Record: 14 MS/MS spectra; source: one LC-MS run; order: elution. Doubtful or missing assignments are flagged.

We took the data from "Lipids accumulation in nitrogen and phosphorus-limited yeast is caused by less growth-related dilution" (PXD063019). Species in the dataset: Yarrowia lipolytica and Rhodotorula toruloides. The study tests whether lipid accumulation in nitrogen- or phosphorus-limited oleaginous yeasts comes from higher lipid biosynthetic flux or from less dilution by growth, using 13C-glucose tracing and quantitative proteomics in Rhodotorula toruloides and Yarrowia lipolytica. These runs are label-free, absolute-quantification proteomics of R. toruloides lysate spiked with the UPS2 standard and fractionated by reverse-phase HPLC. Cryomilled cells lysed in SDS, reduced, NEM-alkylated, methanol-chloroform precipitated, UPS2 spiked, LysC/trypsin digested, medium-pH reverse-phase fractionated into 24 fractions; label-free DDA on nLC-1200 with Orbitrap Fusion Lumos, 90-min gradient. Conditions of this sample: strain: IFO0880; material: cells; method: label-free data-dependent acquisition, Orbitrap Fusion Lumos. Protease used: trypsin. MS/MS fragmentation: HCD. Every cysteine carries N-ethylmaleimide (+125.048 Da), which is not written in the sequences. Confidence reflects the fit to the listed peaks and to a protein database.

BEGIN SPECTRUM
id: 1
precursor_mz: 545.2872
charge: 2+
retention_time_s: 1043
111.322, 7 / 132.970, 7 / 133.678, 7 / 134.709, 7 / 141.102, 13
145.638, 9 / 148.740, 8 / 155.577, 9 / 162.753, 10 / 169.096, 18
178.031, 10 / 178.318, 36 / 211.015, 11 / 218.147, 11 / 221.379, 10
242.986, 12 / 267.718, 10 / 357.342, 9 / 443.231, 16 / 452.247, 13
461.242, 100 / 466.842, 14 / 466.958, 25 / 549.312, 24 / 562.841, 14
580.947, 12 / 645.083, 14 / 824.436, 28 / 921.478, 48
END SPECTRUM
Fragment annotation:
218.147 → y2 +AK
549.312 → y5 +PPH
824.436 → y8 +STS
921.478 → y9 +P
461.242 → y9(2+)
169.096 → b2 +PA
141.102 → a2
What it could be:
* PAPSTSPPHAK (more likely than not)

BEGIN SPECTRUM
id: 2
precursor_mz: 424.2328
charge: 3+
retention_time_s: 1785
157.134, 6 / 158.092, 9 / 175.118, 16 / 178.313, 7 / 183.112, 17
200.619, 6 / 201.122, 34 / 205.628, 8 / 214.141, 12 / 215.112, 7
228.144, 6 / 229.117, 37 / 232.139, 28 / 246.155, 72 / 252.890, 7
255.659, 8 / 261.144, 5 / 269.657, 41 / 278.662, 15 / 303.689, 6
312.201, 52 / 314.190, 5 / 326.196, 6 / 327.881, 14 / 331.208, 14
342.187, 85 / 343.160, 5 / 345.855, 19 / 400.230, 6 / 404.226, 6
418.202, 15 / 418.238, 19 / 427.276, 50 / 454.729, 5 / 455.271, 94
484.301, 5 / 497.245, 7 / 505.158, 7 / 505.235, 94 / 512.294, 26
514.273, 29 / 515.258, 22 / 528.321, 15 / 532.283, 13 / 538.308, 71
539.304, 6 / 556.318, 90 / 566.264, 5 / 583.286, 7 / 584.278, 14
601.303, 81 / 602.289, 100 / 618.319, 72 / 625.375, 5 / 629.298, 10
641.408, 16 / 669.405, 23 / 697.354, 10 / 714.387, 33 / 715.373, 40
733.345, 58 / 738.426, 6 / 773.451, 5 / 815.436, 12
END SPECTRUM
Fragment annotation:
175.118 → y1 +R
232.139 → y2 +G
331.208 → y3 +V
418.238 → y4 +S
515.258 → y5 +N[-17.0265]
602.289 → y6 +S
715.373 → y7 +I
228.144 → b2 +RA
342.187 → b3 +N
455.271 → b4 +I
556.318 → b5 +T
278.662 → b5(2+)
669.405 → b6 +I
158.092 → y1-NH3
215.112 → y2-NH3
400.230 → y4-H2O
200.619 → y4-H2O(2+)
497.245 → y5-H2O
584.278 → y6-H2O
697.354 → y7-H2O
538.308 → b5-H2O
269.657 → b5-H2O(2+)
326.196 → b6-H2O(2+)
738.426 → b7-H2O
314.190 → a3
427.276 → a4
528.321 → a5
641.408 → a6
183.112 → int. IS-H2O
201.122 → int. IS
What it could be:
* RANITISN[-17.0265]SVGR (more likely than not)

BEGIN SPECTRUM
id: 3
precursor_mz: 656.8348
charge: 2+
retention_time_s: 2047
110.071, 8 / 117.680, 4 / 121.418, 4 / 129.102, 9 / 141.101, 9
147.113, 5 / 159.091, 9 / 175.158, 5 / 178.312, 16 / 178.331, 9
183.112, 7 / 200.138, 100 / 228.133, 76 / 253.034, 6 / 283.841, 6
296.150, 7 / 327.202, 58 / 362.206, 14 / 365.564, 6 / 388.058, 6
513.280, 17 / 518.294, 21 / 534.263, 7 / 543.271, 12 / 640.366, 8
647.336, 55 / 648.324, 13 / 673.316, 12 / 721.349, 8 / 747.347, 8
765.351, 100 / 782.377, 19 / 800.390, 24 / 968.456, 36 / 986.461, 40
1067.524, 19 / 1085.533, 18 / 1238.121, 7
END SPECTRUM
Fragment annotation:
147.113 → y1 +K
362.206 → y3 +SQ
518.294 → y5 +GV
647.336 → y6 +E
800.390 → y7 +H[+15.9949]
986.461 → y8 +W
1085.533 → y9 +V
543.271 → y9(2+)
228.133 → b2 +NI
327.202 → b3 +V
513.280 → b4 +W
129.102 → y1-H2O
782.377 → y7-H2O
968.456 → y8-H2O
1067.524 → y9-H2O
534.263 → y9-H2O(2+)
200.138 → a2
648.324 → precursor-NH3(2+)
110.071 → immonium H
159.091 → immonium W
What it could be:
* NIVWH[+15.9949]EGVSQK (highly likely)
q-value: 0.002

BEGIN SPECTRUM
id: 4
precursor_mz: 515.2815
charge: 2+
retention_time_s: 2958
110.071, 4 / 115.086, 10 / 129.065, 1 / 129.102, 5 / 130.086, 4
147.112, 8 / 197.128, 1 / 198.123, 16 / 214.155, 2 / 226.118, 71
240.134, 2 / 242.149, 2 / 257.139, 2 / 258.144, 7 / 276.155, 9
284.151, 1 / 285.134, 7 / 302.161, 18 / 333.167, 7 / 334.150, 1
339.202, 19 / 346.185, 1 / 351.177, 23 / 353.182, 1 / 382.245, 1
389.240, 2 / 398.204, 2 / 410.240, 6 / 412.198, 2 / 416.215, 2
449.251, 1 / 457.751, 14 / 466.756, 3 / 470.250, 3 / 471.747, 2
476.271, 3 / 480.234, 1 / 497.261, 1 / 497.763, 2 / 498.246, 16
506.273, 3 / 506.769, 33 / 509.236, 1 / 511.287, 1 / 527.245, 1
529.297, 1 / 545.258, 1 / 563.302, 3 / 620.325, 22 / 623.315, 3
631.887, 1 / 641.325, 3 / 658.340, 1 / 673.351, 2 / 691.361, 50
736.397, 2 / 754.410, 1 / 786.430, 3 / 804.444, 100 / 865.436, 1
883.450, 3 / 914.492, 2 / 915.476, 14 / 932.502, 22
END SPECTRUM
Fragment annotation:
147.112 → y1 +K
276.155 → y2 +E
389.240 → y3 +I
476.271 → y4 +S
563.302 → y5 +S
620.325 → y6 +G
691.361 → y7 +A
346.185 → y7(2+)
804.444 → y8 +L
932.502 → y9 +Q
466.756 → y9(2+)
226.118 → b2 +PQ
339.202 → b3 +L
410.240 → b4 +A
641.325 → b7 +GSS
754.410 → b8 +I
883.450 → b9 +E
129.102 → y1-H2O
130.086 → y1-NH3
258.144 → y2-H2O
673.351 → y7-H2O
786.430 → y8-H2O
914.492 → y9-H2O
915.476 → y9-NH3
457.751 → y9-H2O(2+)
449.251 → b5-H2O
623.315 → b7-H2O
736.397 → b8-H2O
865.436 → b9-H2O
198.123 → a2
382.245 → a4
506.273 → precursor-H2O(2+)
506.769 → precursor-NH3(2+)
129.065 → int. AG
214.155 → int. QL-CO
242.149 → int. QL
What it could be:
* PQLAGSSIEK (almost certain)
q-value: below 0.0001

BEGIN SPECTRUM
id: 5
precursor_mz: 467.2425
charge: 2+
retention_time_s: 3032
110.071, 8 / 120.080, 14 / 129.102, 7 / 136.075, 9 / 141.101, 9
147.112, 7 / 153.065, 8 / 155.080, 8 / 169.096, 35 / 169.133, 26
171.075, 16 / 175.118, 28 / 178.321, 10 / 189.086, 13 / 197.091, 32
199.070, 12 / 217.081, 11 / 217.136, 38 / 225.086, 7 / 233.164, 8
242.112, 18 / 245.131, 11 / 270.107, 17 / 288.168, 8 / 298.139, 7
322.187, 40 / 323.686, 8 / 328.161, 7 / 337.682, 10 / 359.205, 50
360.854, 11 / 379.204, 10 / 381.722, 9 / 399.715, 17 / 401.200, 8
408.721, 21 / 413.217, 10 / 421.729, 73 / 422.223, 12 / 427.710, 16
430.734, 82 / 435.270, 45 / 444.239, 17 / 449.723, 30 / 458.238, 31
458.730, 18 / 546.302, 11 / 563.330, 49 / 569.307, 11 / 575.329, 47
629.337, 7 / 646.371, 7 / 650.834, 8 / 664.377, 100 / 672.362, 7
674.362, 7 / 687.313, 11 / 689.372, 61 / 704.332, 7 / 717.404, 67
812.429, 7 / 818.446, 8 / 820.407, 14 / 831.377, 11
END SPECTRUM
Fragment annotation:
175.118 → y1 +R
322.187 → y2 +F
435.270 → y3 +L
563.330 → y4 +Q
664.377 → y5 +T
199.070 → b2 +N[-17.0265]T
270.107 → b3 +A
546.302 → y4-NH3
646.371 → y5-H2O
323.686 → y5-H2O(2+)
717.404 → y6-H2O
359.205 → y6-H2O(2+)
818.446 → y7-H2O
171.075 → a2
242.112 → a3
458.238 → precursor-H2O(2+)
458.730 → precursor-NH3(2+)
120.080 → immonium F
What it could be:
* N[-17.0265]TATQLFR (more likely than not)

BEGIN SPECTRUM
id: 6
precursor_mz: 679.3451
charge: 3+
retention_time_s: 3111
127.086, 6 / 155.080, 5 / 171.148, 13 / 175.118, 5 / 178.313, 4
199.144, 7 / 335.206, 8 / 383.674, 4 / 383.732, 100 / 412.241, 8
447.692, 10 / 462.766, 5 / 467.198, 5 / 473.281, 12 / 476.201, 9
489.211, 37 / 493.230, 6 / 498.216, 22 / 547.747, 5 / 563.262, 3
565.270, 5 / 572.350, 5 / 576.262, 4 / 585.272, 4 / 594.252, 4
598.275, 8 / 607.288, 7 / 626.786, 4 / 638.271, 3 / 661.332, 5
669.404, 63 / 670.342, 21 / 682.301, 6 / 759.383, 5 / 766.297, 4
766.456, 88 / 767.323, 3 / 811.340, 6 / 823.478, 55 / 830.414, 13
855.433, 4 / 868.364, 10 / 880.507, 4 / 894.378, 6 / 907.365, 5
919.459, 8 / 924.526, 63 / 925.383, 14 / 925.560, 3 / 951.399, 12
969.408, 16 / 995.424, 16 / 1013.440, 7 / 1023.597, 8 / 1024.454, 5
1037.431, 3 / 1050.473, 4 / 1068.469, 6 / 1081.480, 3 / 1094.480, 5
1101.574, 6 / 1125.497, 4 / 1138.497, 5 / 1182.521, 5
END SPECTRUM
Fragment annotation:
175.118 → y1 +R
473.281 → y4 +GQL
572.350 → y5 +V
669.404 → y6 +P
335.206 → y6(2+)
766.456 → y7 +P
383.732 → y7(2+)
823.478 → y8 +G
412.241 → y8(2+)
924.526 → y9 +T
462.766 → y9(2+)
1023.597 → y10 +V
199.144 → b2 +VV
811.340 → b7
1013.440 → b9 +TT
894.378 → b8-H2O
995.424 → b9-H2O
171.148 → a2
127.086 → int. GP-CO
155.080 → int. GP
What it could be:
* VVQTETETTVTGPPVGQLR with an aluminium ion in place of three protons (+23.958 Da) (unlocalised) (highly likely)

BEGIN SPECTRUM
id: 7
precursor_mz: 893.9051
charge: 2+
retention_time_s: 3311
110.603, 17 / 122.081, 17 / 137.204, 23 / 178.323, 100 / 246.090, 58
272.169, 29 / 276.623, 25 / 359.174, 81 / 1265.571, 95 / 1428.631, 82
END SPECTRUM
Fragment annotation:
272.169 → y2 +PR
1265.571 → y12
1428.631 → y13 +Y
246.090 → b2 +NM
359.174 → b3 +L
What it could be:
* NMLYSSNTDEFAAAPR (highly likely)
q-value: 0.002

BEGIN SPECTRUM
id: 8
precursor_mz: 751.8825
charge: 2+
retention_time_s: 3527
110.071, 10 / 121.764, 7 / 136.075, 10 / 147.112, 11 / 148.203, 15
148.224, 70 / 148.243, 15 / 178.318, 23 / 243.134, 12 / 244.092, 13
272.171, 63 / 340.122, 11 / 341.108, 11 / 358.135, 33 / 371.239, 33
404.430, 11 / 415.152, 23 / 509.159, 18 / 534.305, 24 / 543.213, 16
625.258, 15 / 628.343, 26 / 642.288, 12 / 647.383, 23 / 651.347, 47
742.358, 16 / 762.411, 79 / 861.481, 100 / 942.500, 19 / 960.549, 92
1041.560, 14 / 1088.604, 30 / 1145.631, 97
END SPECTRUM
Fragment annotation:
272.171 → y2 +PR
371.239 → y3 +V
534.305 → y4 +Y
647.383 → y5 +L
762.411 → y6 +D
861.481 → y7 +V
960.549 → y8 +V
1088.604 → y9 +Q
1145.631 → y10 +G
358.135 → b3 +NDQ
415.152 → b4 +G
543.213 → b5 +Q
642.288 → b6 +V
628.343 → y11-H2O(2+)
340.122 → b3-H2O
341.108 → b3-NH3
625.258 → b6-NH3
244.092 → int. DQ
136.075 → immonium Y
What it could be:
* NDQGQVVDLYVPR (almost certain)
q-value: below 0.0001

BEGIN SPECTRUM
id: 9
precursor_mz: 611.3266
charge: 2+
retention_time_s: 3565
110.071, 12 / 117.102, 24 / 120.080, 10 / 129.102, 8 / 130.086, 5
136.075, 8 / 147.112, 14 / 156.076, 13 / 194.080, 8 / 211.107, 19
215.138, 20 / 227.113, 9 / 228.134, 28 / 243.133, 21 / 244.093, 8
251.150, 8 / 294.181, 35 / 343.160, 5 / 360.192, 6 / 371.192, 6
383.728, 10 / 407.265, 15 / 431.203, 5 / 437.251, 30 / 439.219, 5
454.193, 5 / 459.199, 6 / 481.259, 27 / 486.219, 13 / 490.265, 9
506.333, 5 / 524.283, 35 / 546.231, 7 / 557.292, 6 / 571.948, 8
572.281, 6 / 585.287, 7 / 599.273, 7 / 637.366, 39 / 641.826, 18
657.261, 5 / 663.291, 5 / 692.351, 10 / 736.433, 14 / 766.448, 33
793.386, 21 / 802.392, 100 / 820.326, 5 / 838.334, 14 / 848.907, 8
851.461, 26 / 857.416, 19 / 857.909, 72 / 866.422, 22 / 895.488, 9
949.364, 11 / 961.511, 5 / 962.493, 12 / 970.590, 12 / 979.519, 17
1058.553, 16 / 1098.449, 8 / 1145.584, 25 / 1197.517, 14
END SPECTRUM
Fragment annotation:
156.076 → y1 +H
227.113 → y2 +A
437.251 → y4 +PL
524.283 → y5 +S
637.366 → y6 +L
736.433 → y7 +V
851.461 → y8 +D
979.519 → y9 +Q
490.265 → y9(2+)
243.133 → b2 +LE
371.192 → b3 +Q
486.219 → b4 +D
585.287 → b5 +V
961.511 → y9-H2O
962.493 → y9-NH3
481.259 → y9-H2O(2+)
215.138 → a2
557.292 → a5
343.160 → int. QDV
110.071 → immonium H
What it could be:
* LEQDVLSPLAH (almost certain)
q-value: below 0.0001

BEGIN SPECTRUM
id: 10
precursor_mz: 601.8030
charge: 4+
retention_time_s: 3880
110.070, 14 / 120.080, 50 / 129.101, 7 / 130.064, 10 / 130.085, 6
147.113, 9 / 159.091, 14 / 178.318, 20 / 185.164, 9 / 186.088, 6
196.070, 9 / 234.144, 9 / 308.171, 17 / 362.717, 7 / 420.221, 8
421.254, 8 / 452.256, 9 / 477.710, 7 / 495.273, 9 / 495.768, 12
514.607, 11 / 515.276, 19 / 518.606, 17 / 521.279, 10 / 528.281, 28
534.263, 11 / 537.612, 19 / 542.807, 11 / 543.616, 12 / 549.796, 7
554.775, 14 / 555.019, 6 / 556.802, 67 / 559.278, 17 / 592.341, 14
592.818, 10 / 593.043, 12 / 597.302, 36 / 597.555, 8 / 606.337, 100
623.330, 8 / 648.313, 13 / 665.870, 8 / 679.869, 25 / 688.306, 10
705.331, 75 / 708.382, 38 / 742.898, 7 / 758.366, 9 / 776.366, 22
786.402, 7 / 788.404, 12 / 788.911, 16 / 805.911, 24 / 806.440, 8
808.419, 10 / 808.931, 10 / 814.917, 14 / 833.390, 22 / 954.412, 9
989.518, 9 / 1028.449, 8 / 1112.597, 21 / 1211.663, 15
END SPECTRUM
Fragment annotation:
147.113 → y1 +K
234.144 → y2 +S
420.221 → y3 +W
534.263 → y4 +N
648.313 → y5 +N
705.331 → y6 +G
776.366 → y7 +A
833.390 → y8 +G
559.278 → y21(4+)
308.171 → b3 +LGH
421.254 → b4 +L
362.717 → b6(2+) +FR
1112.597 → b10
556.802 → b10(2+)
1211.663 → b11 +V
606.337 → b11(2+)
679.869 → b12(2+) +F
708.382 → b13(2+) +G
742.898 → b14(2+) +S[-18.0106]
786.402 → b15(2+) +S
814.917 → b16(2+) +G
543.616 → b16(3+)
129.101 → y1-H2O
130.085 → y1-NH3
688.306 → y6-NH3
758.366 → y7-H2O
1028.449 → y11-H2O
805.911 → b16-H2O(2+)
597.302 → precursor-H2O(4+)
186.088 → int. GAG
110.070 → immonium H
120.080 → immonium F
159.091 → immonium W
597.555 → precursor-H2O(4+) M+1
What it could be:
* LGHLFRPSGFVFGS[-18.0106]SGAGNNWSK (more likely than not)
* LGHLFRPSGFVFGSS[-18.0106]GAGNNWSK (less likely)
The peaks do not settle the modification site.

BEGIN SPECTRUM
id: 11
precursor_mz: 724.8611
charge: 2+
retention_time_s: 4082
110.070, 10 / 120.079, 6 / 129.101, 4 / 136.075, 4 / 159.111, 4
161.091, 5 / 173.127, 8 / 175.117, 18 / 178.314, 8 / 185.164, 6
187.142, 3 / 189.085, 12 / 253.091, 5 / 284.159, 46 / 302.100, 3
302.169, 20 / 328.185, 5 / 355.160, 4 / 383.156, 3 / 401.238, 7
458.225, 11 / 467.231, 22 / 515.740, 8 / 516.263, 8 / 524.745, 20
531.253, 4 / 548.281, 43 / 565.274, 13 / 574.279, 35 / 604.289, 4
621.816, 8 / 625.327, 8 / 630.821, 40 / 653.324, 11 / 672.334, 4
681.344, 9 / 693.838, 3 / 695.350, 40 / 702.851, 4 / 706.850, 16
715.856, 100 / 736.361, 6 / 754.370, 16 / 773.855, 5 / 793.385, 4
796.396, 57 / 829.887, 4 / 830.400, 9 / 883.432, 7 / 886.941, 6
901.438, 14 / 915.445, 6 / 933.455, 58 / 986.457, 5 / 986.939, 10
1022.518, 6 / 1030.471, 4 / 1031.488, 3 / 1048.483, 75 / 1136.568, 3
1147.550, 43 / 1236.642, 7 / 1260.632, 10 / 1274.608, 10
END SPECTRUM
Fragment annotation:
175.117 → y1 +R
548.281 → y4 +PFE
695.350 → y5 +F
796.396 → y6 +T
933.455 → y7 +H
467.231 → y7(2+)
1048.483 → y8 +D
524.745 → y8(2+)
1147.550 → y9 +V
574.279 → y9(2+)
1260.632 → y10 +I
630.821 → y10(2+)
681.344 → y11(2+) +T
189.085 → b2 +ST
302.169 → b3 +I
401.238 → b4 +V
516.263 → b5 +D
653.324 → b6 +H
754.370 → b7 +T
901.438 → b8 +F
1274.608 → b11 +PFE
531.253 → y4-NH3
915.445 → y7-H2O
458.225 → y7-H2O(2+)
1030.471 → y8-H2O
515.740 → y8-H2O(2+)
565.274 → y9-H2O(2+)
621.816 → y10-H2O(2+)
672.334 → y11-H2O(2+)
284.159 → b3-H2O
736.361 → b7-H2O
883.432 → b8-H2O
161.091 → a2
625.327 → a6
715.856 → precursor-H2O(2+)
253.091 → int. DH
328.185 → int. IVD
110.070 → immonium H
120.079 → immonium F
What it could be:
* STIVDHTFPFER (almost certain)
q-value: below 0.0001

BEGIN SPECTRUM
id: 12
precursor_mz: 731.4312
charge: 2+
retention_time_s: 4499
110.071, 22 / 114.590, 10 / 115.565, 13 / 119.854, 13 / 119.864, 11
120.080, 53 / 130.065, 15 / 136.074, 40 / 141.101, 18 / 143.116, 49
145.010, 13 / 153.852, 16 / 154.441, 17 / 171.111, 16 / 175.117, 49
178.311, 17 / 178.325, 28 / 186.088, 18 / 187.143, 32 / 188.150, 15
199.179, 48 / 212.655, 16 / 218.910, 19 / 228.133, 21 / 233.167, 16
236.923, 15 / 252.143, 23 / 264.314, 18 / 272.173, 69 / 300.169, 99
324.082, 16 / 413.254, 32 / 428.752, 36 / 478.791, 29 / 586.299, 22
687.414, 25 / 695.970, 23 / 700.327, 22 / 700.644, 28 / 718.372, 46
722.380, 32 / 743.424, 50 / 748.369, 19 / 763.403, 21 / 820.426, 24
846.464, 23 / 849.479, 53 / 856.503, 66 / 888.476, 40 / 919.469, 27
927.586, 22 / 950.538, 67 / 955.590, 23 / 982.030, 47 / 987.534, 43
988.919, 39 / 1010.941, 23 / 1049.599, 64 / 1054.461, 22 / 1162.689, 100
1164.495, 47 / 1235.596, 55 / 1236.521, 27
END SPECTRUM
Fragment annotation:
950.538 → y9
1049.599 → y10 +V
1162.689 → y11 +L
300.169 → b2 +IW
413.254 → b3 +L
272.173 → a2
What it could be:
* IWLVTPRPLPQAA (more likely than not)

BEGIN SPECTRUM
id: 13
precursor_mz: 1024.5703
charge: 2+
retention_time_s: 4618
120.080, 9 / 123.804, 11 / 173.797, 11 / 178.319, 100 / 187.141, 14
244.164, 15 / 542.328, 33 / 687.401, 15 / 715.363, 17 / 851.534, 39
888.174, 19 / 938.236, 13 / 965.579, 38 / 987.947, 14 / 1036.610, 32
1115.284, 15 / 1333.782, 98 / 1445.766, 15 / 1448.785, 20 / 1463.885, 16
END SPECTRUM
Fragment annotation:
244.164 → y2 +PK
542.328 → y5 +GQL
851.534 → y8 +PIV
965.579 → y9 +N
1036.610 → y10 +A
1333.782 → y13 +PSL
1448.785 → y14 +D
715.363 → b7
What it could be:
* ALITSNDPSLANPIVGQLPK (highly likely)
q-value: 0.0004
Protein: Eukaryotic translation initiation factor 3 subunit B (PRT1, A0A0K3CEB3)

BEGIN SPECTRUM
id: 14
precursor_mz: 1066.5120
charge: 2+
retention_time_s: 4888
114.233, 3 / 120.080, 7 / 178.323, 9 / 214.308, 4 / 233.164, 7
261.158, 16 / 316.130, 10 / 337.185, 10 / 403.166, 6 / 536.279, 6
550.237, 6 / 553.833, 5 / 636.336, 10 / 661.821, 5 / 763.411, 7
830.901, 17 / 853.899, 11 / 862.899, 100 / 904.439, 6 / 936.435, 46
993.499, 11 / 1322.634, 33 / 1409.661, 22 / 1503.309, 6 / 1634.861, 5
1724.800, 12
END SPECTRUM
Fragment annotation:
337.185 → y2 +W[+3.9949]K
536.279 → y4 +AQ
763.411 → y7 +GGI
993.499 → y9 +TE
1322.634 → y12 +PTM
661.821 → y12(2+)
1409.661 → y13 +S
1724.800 → y16 +PAM[+15.9949]
862.899 → y16(2+)
936.435 → y17(2+) +F
261.158 → b2 +FL
830.901 → y16-CH4SO(2+)
853.899 → y16-H2O(2+)
904.439 → y17-CH4SO(2+)
233.164 → a2
316.130 → int. PAM[+15.9949]
120.080 → immonium F
What it could be:
* FLFPAM[+15.9949]SPTMTEGGIAQW[+3.9949]K (about even)